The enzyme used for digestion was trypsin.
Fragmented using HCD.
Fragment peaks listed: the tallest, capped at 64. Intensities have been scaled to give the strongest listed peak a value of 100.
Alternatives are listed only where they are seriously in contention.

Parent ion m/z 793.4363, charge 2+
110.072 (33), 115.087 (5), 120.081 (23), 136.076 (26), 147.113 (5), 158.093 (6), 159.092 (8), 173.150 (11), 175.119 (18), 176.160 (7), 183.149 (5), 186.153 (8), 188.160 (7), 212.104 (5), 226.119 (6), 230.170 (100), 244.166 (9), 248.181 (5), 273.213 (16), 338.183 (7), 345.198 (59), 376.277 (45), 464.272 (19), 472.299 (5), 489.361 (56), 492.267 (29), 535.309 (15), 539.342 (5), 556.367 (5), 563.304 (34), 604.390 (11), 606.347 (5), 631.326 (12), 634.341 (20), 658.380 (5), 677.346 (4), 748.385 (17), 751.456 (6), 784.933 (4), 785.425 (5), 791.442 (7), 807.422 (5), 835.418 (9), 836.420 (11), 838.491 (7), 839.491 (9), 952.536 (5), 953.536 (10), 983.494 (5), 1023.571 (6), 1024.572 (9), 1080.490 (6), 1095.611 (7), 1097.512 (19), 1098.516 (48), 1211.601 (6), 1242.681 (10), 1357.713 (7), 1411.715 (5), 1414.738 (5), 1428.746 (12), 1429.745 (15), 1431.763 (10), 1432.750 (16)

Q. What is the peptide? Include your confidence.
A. (tmt)-DFAANSFDIK(tmt) (99%)

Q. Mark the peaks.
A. 230.170 (tag ion); 345.198 (b1); 489.361 (y2); 376.277 (y1); 563.304 (b3); 492.267 (b2); 120.081 (F immonium); 634.341 (b4); 464.272 (a2); 1097.512 (b8); 748.385 (b5); 535.309 (a3); 604.390 (y3); 835.418 (b6); 838.491 (y5); 1023.571 (y7); 751.456 (y4); 1080.490 (b8-NH3); 606.347 (a4); 807.422 (a6); 952.536 (y6)

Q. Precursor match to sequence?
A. Theory gives m/z 793.4350; the error is then +1.7 ppm.

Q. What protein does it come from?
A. SD17909p (Cnx99A, Q86P47), residues 528 to 537 (not unique: other genes encoding it, 2).

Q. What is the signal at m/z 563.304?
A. m/z 563.304 = b3; the first 3 residues (DFA), charge 1+.